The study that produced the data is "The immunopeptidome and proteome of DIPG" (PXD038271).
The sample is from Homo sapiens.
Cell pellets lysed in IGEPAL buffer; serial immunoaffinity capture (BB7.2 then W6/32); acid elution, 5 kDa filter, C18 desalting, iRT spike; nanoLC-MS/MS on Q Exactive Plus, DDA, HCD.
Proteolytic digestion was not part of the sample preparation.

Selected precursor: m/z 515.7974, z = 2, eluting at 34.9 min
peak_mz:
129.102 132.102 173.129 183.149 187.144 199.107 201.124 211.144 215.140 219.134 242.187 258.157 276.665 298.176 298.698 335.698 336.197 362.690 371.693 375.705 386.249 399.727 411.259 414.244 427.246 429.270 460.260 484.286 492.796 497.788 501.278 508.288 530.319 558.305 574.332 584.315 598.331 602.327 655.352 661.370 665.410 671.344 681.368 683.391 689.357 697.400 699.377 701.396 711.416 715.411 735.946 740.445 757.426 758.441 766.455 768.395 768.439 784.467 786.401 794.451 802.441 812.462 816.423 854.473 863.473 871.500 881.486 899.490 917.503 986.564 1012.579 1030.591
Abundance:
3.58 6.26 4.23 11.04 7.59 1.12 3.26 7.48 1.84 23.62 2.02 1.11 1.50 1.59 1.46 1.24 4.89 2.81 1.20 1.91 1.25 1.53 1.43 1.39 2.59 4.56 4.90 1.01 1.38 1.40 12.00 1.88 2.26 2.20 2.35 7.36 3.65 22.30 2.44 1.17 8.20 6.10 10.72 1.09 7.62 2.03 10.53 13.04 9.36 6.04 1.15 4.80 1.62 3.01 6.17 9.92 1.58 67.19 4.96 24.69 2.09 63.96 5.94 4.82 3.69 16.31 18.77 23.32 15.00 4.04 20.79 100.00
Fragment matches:
y1: 132.102
y2-H2O: 201.124
y2: 219.134
b2: 258.157
int PLS: 298.176
b3: 386.249
y4-H2O: 411.259
y4: 429.270
b4: 501.278
y5: 530.319
a5: 574.332
b5-H2O: 584.315
b5: 602.327
b6-H2O: 681.368
b6: 699.377
a7: 784.467
b7-H2O: 794.451
b7: 812.462
a8: 871.500
b8-H2O: 881.486
b8: 899.490
prec: 1030.591
Match: RTKDTPLSL
Confidence in the match: 0.99
Also possible: -
Monoisotopic mass: 1029.5819 Da; Intensity explained: 66%; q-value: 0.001; Observed mass: 1029.580 Da; Residues whose order the peaks leave open: R1-T2